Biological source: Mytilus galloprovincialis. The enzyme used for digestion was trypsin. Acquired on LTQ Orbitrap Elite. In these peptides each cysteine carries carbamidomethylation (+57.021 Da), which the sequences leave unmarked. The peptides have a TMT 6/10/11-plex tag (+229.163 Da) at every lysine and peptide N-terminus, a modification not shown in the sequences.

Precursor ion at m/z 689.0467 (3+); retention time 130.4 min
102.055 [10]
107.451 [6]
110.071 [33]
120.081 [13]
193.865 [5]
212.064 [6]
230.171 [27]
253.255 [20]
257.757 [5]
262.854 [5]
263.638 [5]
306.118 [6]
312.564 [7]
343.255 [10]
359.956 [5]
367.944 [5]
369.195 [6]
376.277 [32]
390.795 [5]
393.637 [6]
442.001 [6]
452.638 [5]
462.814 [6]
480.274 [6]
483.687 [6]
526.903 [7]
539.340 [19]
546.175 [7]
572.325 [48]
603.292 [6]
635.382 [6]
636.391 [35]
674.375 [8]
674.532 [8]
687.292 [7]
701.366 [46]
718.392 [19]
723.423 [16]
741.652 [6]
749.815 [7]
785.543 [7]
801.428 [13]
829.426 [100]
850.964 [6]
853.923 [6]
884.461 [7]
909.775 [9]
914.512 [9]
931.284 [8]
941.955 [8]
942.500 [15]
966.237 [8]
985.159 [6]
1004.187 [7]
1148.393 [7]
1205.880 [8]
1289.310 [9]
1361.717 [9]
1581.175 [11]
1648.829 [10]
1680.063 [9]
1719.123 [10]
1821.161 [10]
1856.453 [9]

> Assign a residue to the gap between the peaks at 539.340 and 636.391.
Gap: 97.051 | Match: proline (P) | Residue mass: 97.053

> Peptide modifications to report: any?
No.

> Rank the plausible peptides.
LNDEQLIDTASPYK
Certainty: very strong, 99%
Also possible: none found

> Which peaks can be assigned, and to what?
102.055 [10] imm. E
107.451 [6] unknown
110.071 [33] unknown
120.081 [13] unknown
193.865 [5] unknown
212.064 [6] unknown
230.171 [27] tag ion
253.255 [20] unknown
257.757 [5] unknown
262.854 [5] unknown
263.638 [5] unknown
306.118 [6] unknown
312.564 [7] unknown
343.255 [10] b(1)
359.956 [5] unknown
367.944 [5] unknown
369.195 [6] unknown
376.277 [32] y(1)
390.795 [5] unknown
393.637 [6] unknown
442.001 [6] unknown
452.638 [5] unknown
462.814 [6] unknown
480.274 [6] unknown
483.687 [6] unknown
526.903 [7] unknown
539.340 [19] y(2)
546.175 [7] unknown
572.325 [48] b(3)
603.292 [6] unknown
635.382 [6] unknown
636.391 [35] y(3)
674.375 [8] y(10)-NH3²⁺
674.532 [8] unknown
687.292 [7] unknown
701.366 [46] b(4)
718.392 [19] unknown
723.423 [16] y(4)
741.652 [6] unknown
749.815 [7] unknown
785.543 [7] unknown
801.428 [13] a(5)
829.426 [100] b(5)
850.964 [6] unknown
853.923 [6] unknown
884.461 [7] unknown
909.775 [9] unknown
914.512 [9] a(6)
931.284 [8] unknown
941.955 [8] unknown
942.500 [15] b(6)
966.237 [8] unknown
985.159 [6] unknown
1004.187 [7] unknown
1148.393 [7] unknown
1205.880 [8] unknown
1289.310 [9] unknown
1361.717 [9] unknown
1581.175 [11] unknown
1648.829 [10] unknown
1680.063 [9] unknown
1719.123 [10] unknown
1821.161 [10] unknown
1856.453 [9] unknown

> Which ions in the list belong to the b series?
b1, b3, b4, b5 and b6.

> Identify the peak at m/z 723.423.
The peak at m/z 723.423 comes from y(4), that is, the last 4 residues (SPYK), charge 1+.